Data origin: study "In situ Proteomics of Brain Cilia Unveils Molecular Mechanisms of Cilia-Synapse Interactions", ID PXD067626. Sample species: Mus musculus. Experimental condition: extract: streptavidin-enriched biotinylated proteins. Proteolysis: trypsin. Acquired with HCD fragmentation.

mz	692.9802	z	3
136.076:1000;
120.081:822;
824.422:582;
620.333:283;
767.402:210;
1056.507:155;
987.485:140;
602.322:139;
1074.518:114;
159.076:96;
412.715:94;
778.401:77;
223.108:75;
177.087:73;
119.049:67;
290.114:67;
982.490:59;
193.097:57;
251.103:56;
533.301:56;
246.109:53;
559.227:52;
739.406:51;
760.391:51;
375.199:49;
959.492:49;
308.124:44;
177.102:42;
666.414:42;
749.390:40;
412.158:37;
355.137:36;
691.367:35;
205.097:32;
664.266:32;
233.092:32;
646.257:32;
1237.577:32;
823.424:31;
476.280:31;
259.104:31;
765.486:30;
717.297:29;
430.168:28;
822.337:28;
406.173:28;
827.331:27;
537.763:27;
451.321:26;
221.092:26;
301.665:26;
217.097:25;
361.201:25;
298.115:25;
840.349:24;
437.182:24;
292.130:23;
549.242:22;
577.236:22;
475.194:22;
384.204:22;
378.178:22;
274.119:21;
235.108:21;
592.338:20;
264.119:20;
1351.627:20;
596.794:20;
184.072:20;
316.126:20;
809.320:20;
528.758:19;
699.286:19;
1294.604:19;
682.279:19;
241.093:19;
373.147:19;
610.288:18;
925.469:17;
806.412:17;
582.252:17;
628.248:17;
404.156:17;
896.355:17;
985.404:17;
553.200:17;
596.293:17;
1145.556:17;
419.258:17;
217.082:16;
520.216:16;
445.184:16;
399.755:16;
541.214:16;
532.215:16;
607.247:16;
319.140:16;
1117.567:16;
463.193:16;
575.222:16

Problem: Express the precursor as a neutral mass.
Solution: 2075.919 Da, found by subtracting 1.00728 from the m/z and multiplying the difference by 3.

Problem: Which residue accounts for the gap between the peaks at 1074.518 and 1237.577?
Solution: Subtraction gives 163.059, which matches the residue mass of tyrosine (Y) (163.063).

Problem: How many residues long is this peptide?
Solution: It has 21 residues.

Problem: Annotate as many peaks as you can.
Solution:
ion	m/z
y2	177.087
y3	264.119
y7	582.252
y11	840.349
b2	419.258
b3	476.280
b4	533.301
b5	620.333
b6	767.402
b7	824.422
b8	987.485
b9	1074.518
b10	1237.577
b11	1294.604
b12	1351.627
y2-H2O	159.076
y3-H2O	246.109
y11-H2O	822.337
y12-H2O	985.404
b5-H2O	602.322
b6-H2O	749.390
b7-H2O	806.412
b9-H2O	1056.507
a5	592.338
a6	739.406
a8	959.492
int(FG-CO)	177.102
int(GY-CO)	193.097
int(FG)	205.097
int(SF-H2O)	217.097
int(GY)	221.092
int(YS-CO)	223.108
int(YS-H2O)	233.092
int(SF)	235.108
int(YS)	251.103
int(GGGS)	259.104
int(GSF-H2O)	274.119
int(GYS-H2O)	290.114
int(GSF)	292.130
int(GYS)	308.124
int(GGGF)	319.140
immonium F	120.081
immonium Y	136.076

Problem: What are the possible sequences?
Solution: [TMTpro]-GGGGSFGYSYGGGSGGGFSAS
Estimated confidence: 99%

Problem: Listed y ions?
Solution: y2, y3, y7 and y11.

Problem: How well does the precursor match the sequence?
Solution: Referenced to the computed m/z of 692.9788, the error is +2.0 ppm.

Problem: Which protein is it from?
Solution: Keratin, type I cytoskeletal 9 (KRT9, P35527, Homo sapiens), residues 64 to 84.

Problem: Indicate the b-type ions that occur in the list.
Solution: b2, b3, b4, b5, b6, b7, b8, b9, b10, b11 and b12.